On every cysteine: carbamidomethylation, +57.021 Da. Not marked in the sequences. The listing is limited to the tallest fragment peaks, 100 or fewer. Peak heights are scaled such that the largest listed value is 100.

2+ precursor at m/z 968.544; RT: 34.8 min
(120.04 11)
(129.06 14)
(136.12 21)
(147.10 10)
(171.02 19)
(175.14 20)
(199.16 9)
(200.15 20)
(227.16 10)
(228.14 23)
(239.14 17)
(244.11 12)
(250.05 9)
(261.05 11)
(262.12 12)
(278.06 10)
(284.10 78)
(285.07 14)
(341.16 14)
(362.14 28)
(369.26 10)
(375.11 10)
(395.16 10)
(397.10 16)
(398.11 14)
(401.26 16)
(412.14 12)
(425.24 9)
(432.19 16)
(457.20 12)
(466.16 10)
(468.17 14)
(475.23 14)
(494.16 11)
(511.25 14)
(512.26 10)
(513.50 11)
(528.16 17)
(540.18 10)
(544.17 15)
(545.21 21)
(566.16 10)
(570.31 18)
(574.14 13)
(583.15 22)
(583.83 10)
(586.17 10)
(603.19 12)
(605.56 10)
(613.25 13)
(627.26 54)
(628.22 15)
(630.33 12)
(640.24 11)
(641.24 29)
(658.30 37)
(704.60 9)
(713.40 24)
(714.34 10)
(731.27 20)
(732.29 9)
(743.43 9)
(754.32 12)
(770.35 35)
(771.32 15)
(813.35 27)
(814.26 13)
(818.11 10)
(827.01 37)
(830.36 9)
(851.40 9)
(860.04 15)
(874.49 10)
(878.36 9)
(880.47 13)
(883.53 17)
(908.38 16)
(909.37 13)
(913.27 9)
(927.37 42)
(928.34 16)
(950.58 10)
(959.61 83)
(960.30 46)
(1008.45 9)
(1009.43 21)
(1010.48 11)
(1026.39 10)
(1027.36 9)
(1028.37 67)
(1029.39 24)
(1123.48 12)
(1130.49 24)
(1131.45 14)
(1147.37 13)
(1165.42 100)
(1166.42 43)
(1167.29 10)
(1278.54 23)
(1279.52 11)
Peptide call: GLLINFIHTNWPELLR
Posterior probability: 0.99
Modifications: none | Molecular formula: C92H142N24O22 | Monoisotopic mass: 1935.0731 Da | Intensity explained: 58% | Bonds covered: 12 of 15 | Precursor neutral mass: 1935.073 Da
Ions assigned:
| m/z | ion |
|---|---|
| 120.04 | immonium F |
| 171.02 | b2 |
| 175.14 | y1 |
| 284.10 | b3 |
| 369.26 | a4 |
| 397.10 | b4 |
| 401.26 | y3 |
| 494.16 | b5-17 |
| 511.25 | b5 |
| 583.15 | y9^2 |
| 627.26 | y5 |
| 628.22 | y5 M+1 |
| 630.33 | a6 |
| 640.24 | b6-18 |
| 641.24 | b6-17 |
| 658.30 | b6 |
| 713.40 | y11^2 |
| 743.43 | a7 |
| 754.32 | b7-17 |
| 770.35 | y12^2 |
| 771.32 | b7 |
| 813.35 | y6 |
| 814.26 | y6 M+1 |
| 827.01 | y13^2 |
| 883.53 | y14^2 |
| 908.38 | b8 |
| 927.37 | y7 |
| 928.34 | y7 M+1 |
| 959.61 | parent-18^2 |
| 960.30 | parent-17^2 |
| 1009.43 | b9 |
| 1010.48 | b9 M+1 |
| 1028.37 | y8 |
| 1029.39 | y8 M+1 |
| 1123.48 | b10 |
| 1165.42 | y9 |
| 1166.42 | y9 M+1 |
| 1278.54 | y10 |
| 1279.52 | y10 M+1 |

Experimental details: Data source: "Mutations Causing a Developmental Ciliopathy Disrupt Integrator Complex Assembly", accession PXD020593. The study covers Drosophila melanogaster and Homo sapiens. Sample conditions: strain: S2. Digestion: trypsin. Spectrometer: Orbitrap Fusion. Fragment masses are of low resolution, good to about 0.5 m/z.